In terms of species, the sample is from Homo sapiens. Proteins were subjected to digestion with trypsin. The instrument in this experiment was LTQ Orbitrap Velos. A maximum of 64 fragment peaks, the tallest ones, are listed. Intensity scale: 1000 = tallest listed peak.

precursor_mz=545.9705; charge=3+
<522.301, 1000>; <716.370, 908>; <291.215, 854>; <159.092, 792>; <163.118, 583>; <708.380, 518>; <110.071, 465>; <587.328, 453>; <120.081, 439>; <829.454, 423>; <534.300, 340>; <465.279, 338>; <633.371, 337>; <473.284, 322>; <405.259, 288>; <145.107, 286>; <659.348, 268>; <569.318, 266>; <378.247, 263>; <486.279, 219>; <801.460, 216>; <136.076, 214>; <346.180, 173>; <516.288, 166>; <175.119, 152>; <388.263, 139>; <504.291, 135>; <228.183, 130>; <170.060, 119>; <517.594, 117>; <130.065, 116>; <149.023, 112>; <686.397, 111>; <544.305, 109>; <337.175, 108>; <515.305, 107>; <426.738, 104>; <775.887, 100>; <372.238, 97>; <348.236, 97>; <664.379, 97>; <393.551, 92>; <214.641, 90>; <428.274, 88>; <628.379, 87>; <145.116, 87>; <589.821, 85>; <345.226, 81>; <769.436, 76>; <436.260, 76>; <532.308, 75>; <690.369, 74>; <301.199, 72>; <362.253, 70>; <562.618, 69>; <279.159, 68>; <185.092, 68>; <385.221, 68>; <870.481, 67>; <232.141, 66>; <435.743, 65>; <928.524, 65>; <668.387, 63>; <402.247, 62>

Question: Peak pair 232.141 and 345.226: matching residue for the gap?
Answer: Here the gap is 113.085, a match for leucine or isoleucine (L/I) with its residue mass of 113.084.

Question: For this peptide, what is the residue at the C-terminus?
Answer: It is lysine (K).

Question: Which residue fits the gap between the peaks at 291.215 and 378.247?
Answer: Gap: 87.032 | Match: serine (S) | Residue mass: 87.032

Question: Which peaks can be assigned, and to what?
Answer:
291.22: y1 +K[iTRAQ4plex]
378.25: y2 +S
465.28: y3 +S
522.30: y4 +G
708.38: y5 +W
232.14: b1 +[iTRAQ4plex]-S
345.23: b2 +I
473.28: b3 +Q
659.35: b5 +AD
716.37: b6 +G
829.45: b7 +L
928.52: b8 +V
504.29: y4-H2O
690.37: y5-H2O
346.18: y5-NH3^2
801.46: a7
159.09: imm. W

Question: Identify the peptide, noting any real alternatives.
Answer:
- [iTRAQ4plex]-SIQADGLVWGSSK[iTRAQ4plex] [0.99]

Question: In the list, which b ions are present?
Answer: b1, b2, b3, b5, b6, b7 and b8.